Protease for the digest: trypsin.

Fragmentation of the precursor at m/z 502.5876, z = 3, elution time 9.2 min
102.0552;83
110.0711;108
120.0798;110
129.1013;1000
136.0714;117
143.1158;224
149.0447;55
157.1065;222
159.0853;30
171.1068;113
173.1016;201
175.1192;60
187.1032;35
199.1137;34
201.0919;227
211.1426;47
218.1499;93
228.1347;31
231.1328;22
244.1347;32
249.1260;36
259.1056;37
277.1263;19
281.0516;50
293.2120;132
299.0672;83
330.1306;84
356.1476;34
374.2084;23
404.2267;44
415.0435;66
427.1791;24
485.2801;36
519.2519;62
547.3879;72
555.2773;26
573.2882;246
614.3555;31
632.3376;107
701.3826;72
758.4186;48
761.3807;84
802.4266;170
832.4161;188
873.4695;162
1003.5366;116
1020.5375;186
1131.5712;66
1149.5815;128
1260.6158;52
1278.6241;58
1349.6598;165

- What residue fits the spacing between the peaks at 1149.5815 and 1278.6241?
  For a gap of 129.0426, the match is glutamate (E), with residue mass 129.0426.

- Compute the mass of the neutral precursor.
  1504.741 Da; that is (m/z − 1.00728) times 3.

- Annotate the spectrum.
  - y2 +AK, 218.1499
- y5 +PEE, 573.2882
- y6 +K, 701.3826
- y7 +T, 802.4266
- y8 +A, 873.4695
- y9 +F, 1020.5375
- y10 +E, 1149.5815
- y11 +E, 1278.6241
- y12 +A, 1349.6598
- b3 +GVA, 228.1347
- y5-H2O, 555.2773
- y10-H2O, 1131.5712
- y11-H2O, 1260.6158
- a2, 129.1013
- int(AEE), 330.1306
- int(PEE), 356.1476
- immonium E, 102.0552
- immonium F, 120.0798

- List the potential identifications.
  {"GVAEEFATKPEEAK": "99%"}

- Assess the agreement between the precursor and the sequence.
  Referenced to the computed m/z of 502.5876, the error is 0.0 ppm.